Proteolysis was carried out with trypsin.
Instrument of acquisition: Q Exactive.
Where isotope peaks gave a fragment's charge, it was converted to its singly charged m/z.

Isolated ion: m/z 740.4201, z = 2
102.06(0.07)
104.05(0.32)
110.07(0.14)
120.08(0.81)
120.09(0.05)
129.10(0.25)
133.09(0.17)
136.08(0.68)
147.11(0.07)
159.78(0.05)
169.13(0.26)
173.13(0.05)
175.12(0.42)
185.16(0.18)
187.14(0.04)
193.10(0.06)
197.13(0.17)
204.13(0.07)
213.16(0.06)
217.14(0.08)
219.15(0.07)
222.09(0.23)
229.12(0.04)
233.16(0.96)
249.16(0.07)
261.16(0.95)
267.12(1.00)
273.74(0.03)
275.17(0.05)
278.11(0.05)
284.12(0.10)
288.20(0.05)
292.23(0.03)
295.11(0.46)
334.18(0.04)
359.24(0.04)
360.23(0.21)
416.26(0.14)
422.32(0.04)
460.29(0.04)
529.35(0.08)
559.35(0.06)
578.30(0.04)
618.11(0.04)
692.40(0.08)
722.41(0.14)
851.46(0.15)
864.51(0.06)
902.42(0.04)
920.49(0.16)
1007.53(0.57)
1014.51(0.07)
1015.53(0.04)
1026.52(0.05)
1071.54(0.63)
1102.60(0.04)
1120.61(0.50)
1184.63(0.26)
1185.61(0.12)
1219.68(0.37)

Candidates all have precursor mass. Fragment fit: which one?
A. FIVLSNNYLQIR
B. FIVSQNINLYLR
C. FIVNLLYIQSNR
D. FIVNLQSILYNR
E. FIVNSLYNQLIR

Candidate A. Per candidate, the matched b and y ions number 10 for A, 6 for B, 5 for C, 5 for D and 7 for E.

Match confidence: firm
Fragment annotation: 175.12 = y1, 288.20 = y2, 416.26 = y3, 529.35 = y4, 920.49 = y7, 1007.53 = y8, 1120.61 = y9, 1219.68 = y10, 261.16 = b2, 360.23 = b3, 1102.60 = y9-H2O, 233.16 = a2, 185.16 = int(IV-CO), 213.16 = int(IV), 278.11 = int(NY), 120.08 = Imm-F, 136.08 = Imm-Y